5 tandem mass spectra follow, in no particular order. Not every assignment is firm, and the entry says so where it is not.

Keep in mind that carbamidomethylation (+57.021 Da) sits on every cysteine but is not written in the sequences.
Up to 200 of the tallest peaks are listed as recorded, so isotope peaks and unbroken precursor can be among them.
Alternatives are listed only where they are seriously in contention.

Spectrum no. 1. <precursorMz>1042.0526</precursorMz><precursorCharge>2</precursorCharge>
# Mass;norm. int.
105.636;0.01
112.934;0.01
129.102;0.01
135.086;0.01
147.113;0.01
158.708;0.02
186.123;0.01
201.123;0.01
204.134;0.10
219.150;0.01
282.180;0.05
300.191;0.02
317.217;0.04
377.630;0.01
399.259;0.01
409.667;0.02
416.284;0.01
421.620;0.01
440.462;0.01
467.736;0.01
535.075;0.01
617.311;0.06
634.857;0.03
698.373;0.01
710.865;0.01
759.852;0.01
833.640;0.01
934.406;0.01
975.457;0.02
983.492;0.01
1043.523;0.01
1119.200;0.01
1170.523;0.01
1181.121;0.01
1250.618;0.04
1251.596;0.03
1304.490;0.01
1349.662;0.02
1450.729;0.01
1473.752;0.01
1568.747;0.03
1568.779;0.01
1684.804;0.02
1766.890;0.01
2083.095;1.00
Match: VTVVFSTVFKDDDDVVIGK (prob. 90%)
Calculated mass: 2082.0885 Da | Backbone bonds with an ion: 11 of 18
Annotation: y1 147.113, y2 204.134, y3 317.217, y4 416.284, y9 975.457, y11 1250.618, y13 1450.729, b2 201.123, b3 300.191, b4 399.259, b14 1568.747, b16 1766.890, y1-H2O 129.102, y2-H2O 186.123, y11-NH3(2+) 617.311, b3-H2O 282.180, precursor 2083.095

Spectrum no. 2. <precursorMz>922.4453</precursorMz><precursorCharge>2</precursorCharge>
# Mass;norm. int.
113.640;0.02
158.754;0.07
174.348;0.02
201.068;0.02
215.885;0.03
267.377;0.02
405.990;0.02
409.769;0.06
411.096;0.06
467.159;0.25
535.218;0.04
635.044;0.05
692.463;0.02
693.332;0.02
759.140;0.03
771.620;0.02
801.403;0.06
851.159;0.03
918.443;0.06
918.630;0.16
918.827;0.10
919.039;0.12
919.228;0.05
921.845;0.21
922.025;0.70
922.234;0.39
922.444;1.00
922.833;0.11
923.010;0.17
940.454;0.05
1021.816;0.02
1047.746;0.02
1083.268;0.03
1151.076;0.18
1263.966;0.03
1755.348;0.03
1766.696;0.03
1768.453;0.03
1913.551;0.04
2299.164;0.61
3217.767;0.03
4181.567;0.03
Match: MSM(ox)TSILTRNM(ox)DKQR (prob. 35%); alternatively M(ox)SMTSILTRNM(ox)DKQR (prob. 20%)
Too few site-determining ions to place the modification firmly.
Annotation for the first candidate: y5 693.332, b4 467.159, b2-H2O 201.068, precursor(2+) 922.444

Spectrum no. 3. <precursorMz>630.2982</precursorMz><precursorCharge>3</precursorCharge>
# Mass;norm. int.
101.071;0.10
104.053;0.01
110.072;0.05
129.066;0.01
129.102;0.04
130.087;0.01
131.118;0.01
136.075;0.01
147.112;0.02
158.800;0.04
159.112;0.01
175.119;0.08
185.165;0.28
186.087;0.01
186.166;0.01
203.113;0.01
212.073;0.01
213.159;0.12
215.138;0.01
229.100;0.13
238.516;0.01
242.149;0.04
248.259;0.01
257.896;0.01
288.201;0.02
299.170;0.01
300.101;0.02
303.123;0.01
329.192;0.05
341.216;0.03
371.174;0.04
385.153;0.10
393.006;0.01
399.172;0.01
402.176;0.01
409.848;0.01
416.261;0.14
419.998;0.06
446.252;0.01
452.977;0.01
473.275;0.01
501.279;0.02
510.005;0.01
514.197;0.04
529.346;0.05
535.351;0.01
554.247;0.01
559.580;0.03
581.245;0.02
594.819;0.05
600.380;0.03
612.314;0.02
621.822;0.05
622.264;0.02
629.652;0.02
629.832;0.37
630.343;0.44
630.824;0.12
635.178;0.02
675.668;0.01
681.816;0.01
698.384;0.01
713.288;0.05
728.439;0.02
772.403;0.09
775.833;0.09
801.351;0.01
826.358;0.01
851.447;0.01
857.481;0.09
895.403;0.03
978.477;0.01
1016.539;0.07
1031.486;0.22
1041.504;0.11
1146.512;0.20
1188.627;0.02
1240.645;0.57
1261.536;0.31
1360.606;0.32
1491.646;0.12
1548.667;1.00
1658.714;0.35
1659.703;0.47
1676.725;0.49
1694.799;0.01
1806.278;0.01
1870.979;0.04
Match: VLQGMVDDGSDDRPAGTR (prob. 99%)
Calculated mass: 1887.8745 Da | Backbone bonds with an ion: 12 of 17
Annotation: y1 175.119, y5 501.279, y6(2+) 329.192, y7 772.403, y10 1031.486, y11 1146.512, y12 1261.536, y13 1360.606, y14 1491.646, y15 1548.667, y16 1676.725, y16(3+) 559.580, y17(2+) 895.403, b2 213.159, b3 341.216, y12-H2O(2+) 622.264, y16-H2O 1658.714, y16-NH3 1659.703, a2 185.165, internal AG 129.066, internal QG 186.087, internal LQ 242.149, internal LQG 299.170, imm(Q) 101.071, imm(M) 104.053, a2 isotope 186.166

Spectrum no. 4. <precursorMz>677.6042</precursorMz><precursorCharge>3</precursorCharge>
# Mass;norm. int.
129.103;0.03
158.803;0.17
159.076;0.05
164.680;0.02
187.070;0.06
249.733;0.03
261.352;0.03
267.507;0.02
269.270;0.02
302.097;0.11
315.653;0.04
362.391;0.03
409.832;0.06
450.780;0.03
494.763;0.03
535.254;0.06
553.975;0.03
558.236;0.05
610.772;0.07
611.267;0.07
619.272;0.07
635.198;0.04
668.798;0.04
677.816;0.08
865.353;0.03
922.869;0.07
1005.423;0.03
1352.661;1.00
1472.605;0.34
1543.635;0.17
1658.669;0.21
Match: DADADAGGGADGGDGRGGHSCR (prob. 90%)
Calculated mass: 2029.7893 Da | Backbone bonds with an ion: 6 of 21
Annotation: y11(2+) 558.236, y16 1472.605, y17 1543.635, y18 1658.669, y19(2+) 865.353, y20(2+) 922.869, b2 187.070, b3 302.097, a2 159.076

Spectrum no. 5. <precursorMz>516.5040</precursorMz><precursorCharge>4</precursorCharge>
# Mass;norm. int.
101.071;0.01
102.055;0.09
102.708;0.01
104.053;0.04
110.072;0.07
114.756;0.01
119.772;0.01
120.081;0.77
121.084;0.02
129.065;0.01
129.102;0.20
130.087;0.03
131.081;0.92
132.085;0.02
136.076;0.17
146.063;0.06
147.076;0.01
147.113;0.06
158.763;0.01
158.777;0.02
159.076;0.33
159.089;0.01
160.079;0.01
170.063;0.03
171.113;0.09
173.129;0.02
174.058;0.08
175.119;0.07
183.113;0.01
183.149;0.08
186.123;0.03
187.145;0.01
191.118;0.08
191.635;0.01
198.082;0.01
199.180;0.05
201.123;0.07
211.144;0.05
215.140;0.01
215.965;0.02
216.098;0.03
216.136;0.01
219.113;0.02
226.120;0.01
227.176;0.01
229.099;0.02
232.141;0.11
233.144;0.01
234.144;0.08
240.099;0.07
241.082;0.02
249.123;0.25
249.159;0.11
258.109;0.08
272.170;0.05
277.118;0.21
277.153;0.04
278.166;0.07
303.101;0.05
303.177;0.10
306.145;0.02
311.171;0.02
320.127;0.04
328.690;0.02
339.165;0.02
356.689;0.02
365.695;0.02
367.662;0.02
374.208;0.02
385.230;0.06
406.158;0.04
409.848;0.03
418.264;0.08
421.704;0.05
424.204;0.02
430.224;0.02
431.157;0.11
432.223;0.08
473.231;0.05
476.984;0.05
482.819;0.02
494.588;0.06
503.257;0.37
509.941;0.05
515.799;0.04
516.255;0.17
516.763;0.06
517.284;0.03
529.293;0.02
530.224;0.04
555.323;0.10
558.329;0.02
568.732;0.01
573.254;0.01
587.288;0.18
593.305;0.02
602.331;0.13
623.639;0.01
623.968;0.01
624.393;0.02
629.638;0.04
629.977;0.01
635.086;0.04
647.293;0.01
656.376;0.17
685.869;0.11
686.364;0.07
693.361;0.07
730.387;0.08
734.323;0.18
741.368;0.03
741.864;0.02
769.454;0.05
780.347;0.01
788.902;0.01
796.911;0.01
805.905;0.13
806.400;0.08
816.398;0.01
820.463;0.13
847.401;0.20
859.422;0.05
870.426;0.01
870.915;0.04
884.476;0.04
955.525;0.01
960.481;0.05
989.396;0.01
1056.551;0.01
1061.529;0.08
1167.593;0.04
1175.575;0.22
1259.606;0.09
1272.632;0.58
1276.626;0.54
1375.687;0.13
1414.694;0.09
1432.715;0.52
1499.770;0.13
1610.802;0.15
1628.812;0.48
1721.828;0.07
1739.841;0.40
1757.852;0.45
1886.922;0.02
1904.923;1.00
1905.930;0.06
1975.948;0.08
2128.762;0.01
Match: SAFEEEGKETADITHALSK (prob. 99%)
Calculated mass: 2061.9855 Da | Backbone bonds with an ion: 15 of 18
Annotation: y1 147.113, y2 234.144, y4 418.264, y5 555.323, y5(2+) 278.166, y6 656.376, y6(2+) 328.690, y7 769.454, y7(2+) 385.230, y8 884.476, y9 955.525, y11(2+) 593.305, y13(2+) 685.869, y14 1499.770, y15 1628.812, y16 1757.852, y17 1904.923, y17(4+) 476.984, y18 1975.948, b2 159.076, b3 306.145, y1-H2O 129.102, y1-NH3 130.087, y2-H2O 216.136, y4-NH3(2+) 201.123, y11-H2O 1167.593, y15-H2O 1610.802, y15-H2O(2+) 805.905, y16-H2O 1739.841, y16-H2O(2+) 870.426, y16-NH3(2+) 870.915, y17-H2O 1886.922, a2 131.081, internal GK 186.123, internal IT-CO 187.145, internal AF-CO 191.118, internal IT 215.140, internal AF 219.113, internal FE-CO 249.123, internal FE 277.118, internal FEE 406.158, imm(E) 102.055, imm(H) 110.072, imm(F) 120.081, imm(F) isotope 121.084, a2 isotope 132.085, b2 isotope 160.079, y13(2+) isotope 686.364, y15-H2O(2+) isotope 806.400, y17 isotope 1905.930

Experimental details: The sample was sourced from Homo sapiens. The study identifies interaction partners of the ER protein PDZD8 and of Protrudin (ZFYVE27) to characterise an ER–late endosome membrane contact site. Endogenous proteins were immunoprecipitated from crosslinked HCT116 cells with anti-PDZD8 or anti-Protrudin antibodies, or without antibody as control, in three biological replicates each, and analysed by label-free mass spectrometry. Enzymatic digestion was performed using trypsin. The mass spectrometer used for acquisition was Q Exactive Plus. Multiply charged fragments may be listed at their singly charged m/z, since the data were charge-deconvoluted.